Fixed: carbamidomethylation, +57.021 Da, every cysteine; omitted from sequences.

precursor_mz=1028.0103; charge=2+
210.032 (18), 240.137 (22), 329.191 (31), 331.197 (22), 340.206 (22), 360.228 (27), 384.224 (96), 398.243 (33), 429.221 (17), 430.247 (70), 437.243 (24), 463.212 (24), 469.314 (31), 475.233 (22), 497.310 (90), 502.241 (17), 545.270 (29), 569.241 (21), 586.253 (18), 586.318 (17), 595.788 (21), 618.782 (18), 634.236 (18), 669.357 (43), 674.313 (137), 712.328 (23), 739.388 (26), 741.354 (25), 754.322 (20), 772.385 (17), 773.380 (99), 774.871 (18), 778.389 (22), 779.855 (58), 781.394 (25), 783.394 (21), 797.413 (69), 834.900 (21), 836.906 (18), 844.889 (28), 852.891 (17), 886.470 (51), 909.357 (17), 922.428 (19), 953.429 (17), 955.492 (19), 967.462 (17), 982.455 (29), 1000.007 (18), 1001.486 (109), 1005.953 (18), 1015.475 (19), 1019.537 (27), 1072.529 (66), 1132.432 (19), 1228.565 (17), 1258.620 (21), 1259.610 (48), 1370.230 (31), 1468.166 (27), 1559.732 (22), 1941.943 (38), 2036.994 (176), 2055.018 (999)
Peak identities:
329.191	y3 +PGR
430.247	y4 +T
545.270	y5 +D
674.313	y6 +E
773.380	y7 +V
886.470	y8 +L
1001.486	y9 +D
1072.529	y10 +A
1258.620	y11 +W
779.855	y14^2 +GDQ
1941.943	y18
384.224	b4
497.310	b5 +I
669.357	b7 +GD
797.413	b8 +Q
469.314	a5
2055.018	precursor
Best match: IVGNIGDQWADLVEDTPGR, very high
Chemical formula: C89H139N25O31; Monoisotopic mass: 2054.0069 Da; Precursor error: -0.4 ppm; Cleavage: one end was not made by the enzyme; Residues whose order the peaks leave open: V2-N4, G6-D7, P17-R19

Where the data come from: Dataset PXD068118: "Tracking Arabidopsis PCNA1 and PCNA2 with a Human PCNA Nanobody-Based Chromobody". Material from Arabidopsis thaliana was analysed. Sample details: material: flower buds; genotype: pPCNA1-PCNA1-TagRFP expressing; treatment: pull-down with RFP-Trap; extract: formaldehyde cross-linked RFP-Trap immunoprecipitate. Enzymatic digestion was performed using trypsin. Spectra from timsTOF Pro 2.